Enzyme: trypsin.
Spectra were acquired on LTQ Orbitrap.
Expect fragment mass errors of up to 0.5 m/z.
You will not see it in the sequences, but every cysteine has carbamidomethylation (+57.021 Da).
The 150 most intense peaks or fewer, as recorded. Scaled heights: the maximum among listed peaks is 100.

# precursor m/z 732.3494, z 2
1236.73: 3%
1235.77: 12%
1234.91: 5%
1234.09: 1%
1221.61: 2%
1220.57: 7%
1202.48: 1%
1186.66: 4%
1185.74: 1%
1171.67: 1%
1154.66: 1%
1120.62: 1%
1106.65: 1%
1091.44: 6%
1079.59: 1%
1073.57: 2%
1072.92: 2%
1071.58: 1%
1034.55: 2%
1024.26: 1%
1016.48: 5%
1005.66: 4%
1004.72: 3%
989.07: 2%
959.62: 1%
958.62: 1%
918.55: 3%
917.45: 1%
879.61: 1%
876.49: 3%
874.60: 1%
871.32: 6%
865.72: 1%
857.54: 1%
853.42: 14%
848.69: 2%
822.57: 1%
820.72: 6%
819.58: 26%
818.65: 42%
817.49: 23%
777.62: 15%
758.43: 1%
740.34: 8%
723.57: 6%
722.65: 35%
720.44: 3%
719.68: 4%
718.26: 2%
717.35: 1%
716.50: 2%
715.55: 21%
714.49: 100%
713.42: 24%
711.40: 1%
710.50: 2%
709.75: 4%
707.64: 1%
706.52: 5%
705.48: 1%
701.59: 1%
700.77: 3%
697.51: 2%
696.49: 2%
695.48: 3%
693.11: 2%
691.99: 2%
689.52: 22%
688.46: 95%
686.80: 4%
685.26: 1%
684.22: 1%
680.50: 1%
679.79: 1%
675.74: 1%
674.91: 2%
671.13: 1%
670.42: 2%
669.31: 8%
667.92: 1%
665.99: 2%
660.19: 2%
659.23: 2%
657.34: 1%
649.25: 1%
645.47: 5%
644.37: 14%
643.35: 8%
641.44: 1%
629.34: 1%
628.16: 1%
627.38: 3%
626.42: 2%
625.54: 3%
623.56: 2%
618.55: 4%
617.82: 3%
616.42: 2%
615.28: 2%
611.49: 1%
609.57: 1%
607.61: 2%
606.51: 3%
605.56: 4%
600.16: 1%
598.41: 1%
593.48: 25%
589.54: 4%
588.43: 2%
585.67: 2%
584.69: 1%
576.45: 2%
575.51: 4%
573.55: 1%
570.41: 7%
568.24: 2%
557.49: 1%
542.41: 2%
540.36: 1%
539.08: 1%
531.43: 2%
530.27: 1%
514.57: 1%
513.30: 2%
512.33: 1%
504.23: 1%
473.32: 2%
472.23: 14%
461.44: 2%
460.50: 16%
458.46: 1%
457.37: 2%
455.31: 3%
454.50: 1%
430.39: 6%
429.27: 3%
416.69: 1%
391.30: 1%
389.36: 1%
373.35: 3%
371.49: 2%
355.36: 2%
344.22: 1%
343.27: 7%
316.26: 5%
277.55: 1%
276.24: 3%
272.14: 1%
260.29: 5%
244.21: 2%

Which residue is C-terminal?
Lysine, written K.

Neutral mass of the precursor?
With 1.00728 as the proton mass, (m/z − 1.00728) × 2 = 1462.684 Da.

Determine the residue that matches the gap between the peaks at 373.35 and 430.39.
It works out to 57.04, which fits glycine (G) (residue mass 57.02).

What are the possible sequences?
EIDDDVAIYGEPK
Conf.: 99%

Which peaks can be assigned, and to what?
244.21 [y2]; 355.36 [y3-H2O]; 373.35 [y3]; 430.39 [y4]; 455.31 [b4-H2O]; 570.41 [b5-H2O]; 575.51 [y5-H2O]; 576.45 [y5-H2O M+1]; 593.48 [y5]; 669.31 [b6-H2O]; 670.42 [b6-H2O M+1]; 688.46 [y6-H2O]; 689.52 [y6-H2O M+1]; 706.52 [y6]; 707.64 [y6 M+1]; 777.62 [y7]; 853.42 [b8-H2O]; 876.49 [y8]; 1034.55 [b9]; 1073.57 [b10-H2O]; 1220.57 [b11]

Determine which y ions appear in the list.
y2, y3, y4, y5, y6, y7 and y8.

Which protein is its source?
Vacuolar-sorting protein BRO1 (BRO1, P48582), residues 226 to 238.